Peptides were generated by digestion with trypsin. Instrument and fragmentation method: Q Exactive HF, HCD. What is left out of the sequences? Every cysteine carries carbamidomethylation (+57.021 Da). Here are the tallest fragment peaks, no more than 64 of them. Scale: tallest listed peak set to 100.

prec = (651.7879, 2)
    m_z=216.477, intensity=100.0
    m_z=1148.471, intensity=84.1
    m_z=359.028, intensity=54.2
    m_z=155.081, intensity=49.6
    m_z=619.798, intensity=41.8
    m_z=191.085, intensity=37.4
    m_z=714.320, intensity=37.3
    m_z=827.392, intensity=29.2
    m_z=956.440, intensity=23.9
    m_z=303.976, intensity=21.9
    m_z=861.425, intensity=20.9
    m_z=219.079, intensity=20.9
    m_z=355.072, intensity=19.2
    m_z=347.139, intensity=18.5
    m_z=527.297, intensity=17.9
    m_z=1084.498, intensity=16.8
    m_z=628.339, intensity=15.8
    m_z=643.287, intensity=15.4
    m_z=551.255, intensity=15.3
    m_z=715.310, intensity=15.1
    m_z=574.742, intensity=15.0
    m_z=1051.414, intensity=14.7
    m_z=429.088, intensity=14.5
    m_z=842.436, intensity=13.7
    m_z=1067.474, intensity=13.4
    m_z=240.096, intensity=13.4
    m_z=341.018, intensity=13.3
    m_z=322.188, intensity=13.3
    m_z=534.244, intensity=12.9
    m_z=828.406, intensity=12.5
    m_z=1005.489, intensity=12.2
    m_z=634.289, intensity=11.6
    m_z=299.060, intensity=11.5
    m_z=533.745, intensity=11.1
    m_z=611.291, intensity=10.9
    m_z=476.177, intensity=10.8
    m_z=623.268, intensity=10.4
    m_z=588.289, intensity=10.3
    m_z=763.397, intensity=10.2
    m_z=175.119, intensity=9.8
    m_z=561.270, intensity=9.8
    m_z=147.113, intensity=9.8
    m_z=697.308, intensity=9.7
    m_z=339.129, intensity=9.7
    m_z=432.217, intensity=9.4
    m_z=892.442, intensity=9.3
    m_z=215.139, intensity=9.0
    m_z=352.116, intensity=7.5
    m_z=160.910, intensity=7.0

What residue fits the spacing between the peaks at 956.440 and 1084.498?
With a residue mass of 128.059, glutamine (Q) matches the gap of 128.058.

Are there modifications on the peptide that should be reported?
Yes. To report: oxidation on M1 and oxidation on M7.

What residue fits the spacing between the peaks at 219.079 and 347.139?
The separation is 128.060, consistent with glutamine (Q) at residue mass 128.059.

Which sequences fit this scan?
M[Oxidation]AQELYM[Oxidation]EQK (very high)

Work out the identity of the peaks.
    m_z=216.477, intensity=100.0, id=none
    m_z=1148.471, intensity=84.1, id=none
    m_z=359.028, intensity=54.2, id=none
    m_z=155.081, intensity=49.6, id=b2-CH4SO
    m_z=619.798, intensity=41.8, id=none
    m_z=191.085, intensity=37.4, id=a2
    m_z=714.320, intensity=37.3, id=y5
    m_z=827.392, intensity=29.2, id=y6
    m_z=956.440, intensity=23.9, id=y7
    m_z=303.976, intensity=21.9, id=none
    m_z=861.425, intensity=20.9, id=none
    m_z=219.079, intensity=20.9, id=b2
    m_z=355.072, intensity=19.2, id=none
    m_z=347.139, intensity=18.5, id=b3
    m_z=527.297, intensity=17.9, id=none
    m_z=1084.498, intensity=16.8, id=y8
    m_z=628.339, intensity=15.8, id=none
    m_z=643.287, intensity=15.4, id=prec-NH3²⁺
    m_z=551.255, intensity=15.3, id=y4
    m_z=715.310, intensity=15.1, id=none
    m_z=574.742, intensity=15.0, id=none
    m_z=1051.414, intensity=14.7, id=none
    m_z=429.088, intensity=14.5, id=none
    m_z=842.436, intensity=13.7, id=none
    m_z=1067.474, intensity=13.4, id=y8-NH3
    m_z=240.096, intensity=13.4, id=none
    m_z=341.018, intensity=13.3, id=none
    m_z=322.188, intensity=13.3, id=none
    m_z=534.244, intensity=12.9, id=y8-NH3²⁺
    m_z=828.406, intensity=12.5, id=none
    m_z=1005.489, intensity=12.2, id=none
    m_z=634.289, intensity=11.6, id=none
    m_z=299.060, intensity=11.5, id=none
    m_z=533.745, intensity=11.1, id=y8-H2O²⁺
    m_z=611.291, intensity=10.9, id=none
    m_z=476.177, intensity=10.8, id=b4
    m_z=623.268, intensity=10.4, id=none
    m_z=588.289, intensity=10.3, id=none
    m_z=763.397, intensity=10.2, id=y6-CH4SO
    m_z=175.119, intensity=9.8, id=none
    m_z=561.270, intensity=9.8, id=none
    m_z=147.113, intensity=9.8, id=y1
    m_z=697.308, intensity=9.7, id=none
    m_z=339.129, intensity=9.7, id=none
    m_z=432.217, intensity=9.4, id=none
    m_z=892.442, intensity=9.3, id=y7-CH4SO
    m_z=215.139, intensity=9.0, id=none
    m_z=352.116, intensity=7.5, id=none
    m_z=160.910, intensity=7.0, id=none

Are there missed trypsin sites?
No missed cleavages.

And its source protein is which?
Eukaryotic translation initiation factor 3 subunit B (EIF3B, A7MB16), residues 735 to 744.